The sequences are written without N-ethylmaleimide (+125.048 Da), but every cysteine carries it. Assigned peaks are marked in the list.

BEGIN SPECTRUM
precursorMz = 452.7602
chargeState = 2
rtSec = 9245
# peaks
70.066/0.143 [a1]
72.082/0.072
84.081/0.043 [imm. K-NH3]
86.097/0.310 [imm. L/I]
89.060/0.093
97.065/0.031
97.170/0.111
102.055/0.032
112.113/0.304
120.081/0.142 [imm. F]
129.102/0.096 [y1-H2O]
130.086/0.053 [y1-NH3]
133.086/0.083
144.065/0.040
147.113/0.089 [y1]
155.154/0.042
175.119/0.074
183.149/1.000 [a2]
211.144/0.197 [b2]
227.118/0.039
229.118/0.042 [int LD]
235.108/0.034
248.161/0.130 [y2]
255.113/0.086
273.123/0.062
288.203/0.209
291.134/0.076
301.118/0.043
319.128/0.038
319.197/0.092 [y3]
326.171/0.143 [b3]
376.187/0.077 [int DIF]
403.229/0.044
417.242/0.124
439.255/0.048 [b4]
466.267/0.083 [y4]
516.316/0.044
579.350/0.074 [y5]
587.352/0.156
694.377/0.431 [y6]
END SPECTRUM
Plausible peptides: {"[+26.0157]-ALDIFATK": "80%"}
Measured neutral mass: 903.506 Da

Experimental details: Taxonomy: Drosophila melanogaster. Experimental condition: strain: S2R+; material: cells; genotype: control knockdown (lacZ dsRNA). The protease here was trypsin. MS instrument: Q Exactive Plus | fragmentation: HCD.